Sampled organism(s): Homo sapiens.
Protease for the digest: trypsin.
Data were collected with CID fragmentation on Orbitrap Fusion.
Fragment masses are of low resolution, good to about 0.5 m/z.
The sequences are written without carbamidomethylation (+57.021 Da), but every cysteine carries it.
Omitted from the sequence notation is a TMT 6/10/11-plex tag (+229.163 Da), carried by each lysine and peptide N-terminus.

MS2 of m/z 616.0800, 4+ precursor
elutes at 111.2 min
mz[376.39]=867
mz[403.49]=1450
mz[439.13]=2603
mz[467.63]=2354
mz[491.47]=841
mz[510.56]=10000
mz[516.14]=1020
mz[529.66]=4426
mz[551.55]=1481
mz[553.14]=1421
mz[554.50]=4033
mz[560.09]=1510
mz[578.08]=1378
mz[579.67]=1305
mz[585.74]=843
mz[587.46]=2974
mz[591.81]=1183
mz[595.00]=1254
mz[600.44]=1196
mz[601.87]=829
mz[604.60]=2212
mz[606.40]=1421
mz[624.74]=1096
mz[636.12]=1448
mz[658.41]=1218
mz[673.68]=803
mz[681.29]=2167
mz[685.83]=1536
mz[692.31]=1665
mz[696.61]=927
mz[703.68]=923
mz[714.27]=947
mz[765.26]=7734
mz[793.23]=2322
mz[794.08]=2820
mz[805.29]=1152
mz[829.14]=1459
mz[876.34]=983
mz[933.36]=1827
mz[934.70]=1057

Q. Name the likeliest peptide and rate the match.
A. YEVALAGPALELHNCM(ox)AK
Certainty: 99%

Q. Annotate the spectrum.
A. y1 (376.39) | y11 3+ (510.56) | y12 3+ (529.66) | b9 2+ (551.55) | b4 (692.31) | y11 2+ (765.26) | b5 (805.29) | y13 2+ (829.14) | b7 (933.36) | b15 2+ (934.70)

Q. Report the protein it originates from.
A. BRISC and BRCA1-A complex member 1 (BABAM1, Q9NWV8), residues 280 to 297.

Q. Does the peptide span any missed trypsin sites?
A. It has none.